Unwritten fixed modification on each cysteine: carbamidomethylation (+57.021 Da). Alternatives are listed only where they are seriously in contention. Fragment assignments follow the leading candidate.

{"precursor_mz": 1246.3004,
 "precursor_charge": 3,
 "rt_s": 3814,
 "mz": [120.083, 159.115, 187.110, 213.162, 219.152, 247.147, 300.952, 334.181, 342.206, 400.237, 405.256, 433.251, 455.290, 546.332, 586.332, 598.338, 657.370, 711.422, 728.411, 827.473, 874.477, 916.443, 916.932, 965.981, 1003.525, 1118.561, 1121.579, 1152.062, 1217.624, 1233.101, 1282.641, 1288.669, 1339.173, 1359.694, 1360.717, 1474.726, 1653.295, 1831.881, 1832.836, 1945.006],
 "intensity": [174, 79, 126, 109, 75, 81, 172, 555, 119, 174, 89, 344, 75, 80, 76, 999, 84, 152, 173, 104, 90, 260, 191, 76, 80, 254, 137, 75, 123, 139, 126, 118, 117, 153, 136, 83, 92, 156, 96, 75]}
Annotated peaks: 1474.726 y14, 1831.881 y17 +PEM, 916.443 y17^2+, 965.981 y18^2+ +V, 1233.101 y22^2+, 1282.641 y23^2+ +V, 1339.173 y24^2+ +L, 187.110 b2 +SV, 334.181 b3 +F, 433.251 b4 +V, 546.332 b5 +I, 159.115 a2, 405.256 a4, 342.206 internal EIV, 120.083 F immonium
Ranking:
- SVFVIDQDGVLVYEEIVPEMSHEPDYTAALAATK (0.90)
Elemental formula: C168H258N38O56S; Monoisotopic mass: 3735.8230 Da; Share of listed intensity explained: 39%; Measured neutral mass: 3735.879 Da

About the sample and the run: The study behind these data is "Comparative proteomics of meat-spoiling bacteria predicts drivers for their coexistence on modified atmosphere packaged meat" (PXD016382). Conditions of this sample: material: bacterial cells; medium: meat simulation medium; time: exponential growth phase. The peptides result from digestion with trypsin. Instrument: Q Exactive HF-X (fragmentation by HCD).